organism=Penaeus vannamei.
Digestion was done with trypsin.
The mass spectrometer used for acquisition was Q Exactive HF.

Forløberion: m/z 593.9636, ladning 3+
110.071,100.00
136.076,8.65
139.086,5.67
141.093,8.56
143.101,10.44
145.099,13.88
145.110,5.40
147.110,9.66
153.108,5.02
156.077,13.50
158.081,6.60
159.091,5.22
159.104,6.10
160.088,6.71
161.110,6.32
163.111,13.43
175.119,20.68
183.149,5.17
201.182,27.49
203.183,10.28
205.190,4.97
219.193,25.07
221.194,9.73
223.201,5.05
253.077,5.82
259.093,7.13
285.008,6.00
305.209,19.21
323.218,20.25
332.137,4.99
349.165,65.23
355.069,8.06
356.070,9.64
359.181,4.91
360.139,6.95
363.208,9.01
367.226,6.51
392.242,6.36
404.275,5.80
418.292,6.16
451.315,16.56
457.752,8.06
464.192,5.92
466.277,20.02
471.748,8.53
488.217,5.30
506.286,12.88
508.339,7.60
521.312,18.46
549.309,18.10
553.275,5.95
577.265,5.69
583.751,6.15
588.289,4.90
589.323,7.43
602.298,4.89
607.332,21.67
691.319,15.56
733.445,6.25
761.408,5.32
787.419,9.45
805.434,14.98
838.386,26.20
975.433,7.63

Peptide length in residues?
Number of residues: 12.

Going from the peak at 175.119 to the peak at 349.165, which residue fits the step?
With a residue mass of 174.046, cysteine (C) with propionamide matches the gap of 174.046.

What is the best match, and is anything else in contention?
- (+304.21)-SNTPTHFNIDC(+71.04)R (good)

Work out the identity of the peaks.
110.071: H immonium, 175.119: y1, 332.137: y2-NH3, 349.165: y2, 392.242: b1, 464.192: y3, 471.748: b6²⁺, 506.286: b2, 577.265: y4, 588.289: parent-NH3³⁺, 589.323: b3-H2O, 602.298: b8²⁺, 607.332: b3, 691.319: y5, 787.419: b5-H2O, 805.434: b5, 838.386: y6, 975.433: y7

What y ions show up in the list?
y1, y2, y3, y4, y5, y6 and y7.

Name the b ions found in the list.
b1, b2, b3, b5, b6 and b8.

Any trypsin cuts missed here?
The peptide contains none.